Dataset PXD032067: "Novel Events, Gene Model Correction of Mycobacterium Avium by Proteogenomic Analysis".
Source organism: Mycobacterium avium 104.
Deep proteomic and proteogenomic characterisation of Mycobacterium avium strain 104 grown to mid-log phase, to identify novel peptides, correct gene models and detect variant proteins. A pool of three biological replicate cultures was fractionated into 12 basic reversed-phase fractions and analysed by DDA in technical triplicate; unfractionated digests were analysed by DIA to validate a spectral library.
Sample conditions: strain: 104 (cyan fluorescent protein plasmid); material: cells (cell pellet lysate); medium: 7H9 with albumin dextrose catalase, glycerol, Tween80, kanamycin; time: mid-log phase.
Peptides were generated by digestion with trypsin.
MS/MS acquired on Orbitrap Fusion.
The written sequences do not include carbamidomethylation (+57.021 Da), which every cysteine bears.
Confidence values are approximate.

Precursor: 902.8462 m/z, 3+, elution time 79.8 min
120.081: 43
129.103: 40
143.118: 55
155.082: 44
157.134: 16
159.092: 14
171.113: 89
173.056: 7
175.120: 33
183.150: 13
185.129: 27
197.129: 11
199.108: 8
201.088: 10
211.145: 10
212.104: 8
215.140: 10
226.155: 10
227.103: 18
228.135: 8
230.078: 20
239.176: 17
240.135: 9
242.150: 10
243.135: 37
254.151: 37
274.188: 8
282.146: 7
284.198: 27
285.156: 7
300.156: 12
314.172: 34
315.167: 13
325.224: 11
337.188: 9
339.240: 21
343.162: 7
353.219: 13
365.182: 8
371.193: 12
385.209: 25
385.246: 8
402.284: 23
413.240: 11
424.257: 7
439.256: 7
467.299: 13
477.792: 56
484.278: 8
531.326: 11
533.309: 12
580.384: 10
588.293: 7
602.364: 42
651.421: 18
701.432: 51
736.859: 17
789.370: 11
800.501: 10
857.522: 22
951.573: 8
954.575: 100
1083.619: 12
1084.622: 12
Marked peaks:
954.575 → y9
171.113 → b2
477.792 → y9^2
143.118 → a2
701.432 → y6
155.082 → int. PG
120.081 → imm. F
602.364 → y5
243.135 → int. LE
254.151 → int. PGV
314.172 → int. ALE
175.120 → y1
284.198 → b3
185.129 → int. AL
385.209 → int. ALEA
402.284 → y3
857.522 → y8
339.240 → int. PLK
230.078 → int. N(deam)GG
227.103 → int. EP
651.421 → int. PLKQIA
157.134 → int. AL-28
183.150 → int. PL-28
353.219 → int. PGVV
467.299 → int. PLKQ
1084.622 → y10+i
533.309 → y10-18^2
1083.619 → y10
300.156 → int. GLE
531.326 → y4
413.240 → b4
580.384 → int. PLKQI
201.088 → int. EA
242.150 → int. QI
211.145 → int. PL
800.501 → y7
215.140 → int. LE-28
228.135 → int. GGL
484.278 → b5
199.108 → int. EP-28
385.246 → a4
274.188 → y2
282.146 → int. GLE-18
343.162 → int. N(deam)GGL
424.257 → int. PGVVA
173.056 → int. N(deam)G
Assignment: VALEAPLKQIAFN(deam)GGLEPGVVAEKVR
Confidence in the match: 75%
Runners-up: VALEAPLKQ(deam)IAFNGGLEPGVVAEKVR, probability 10%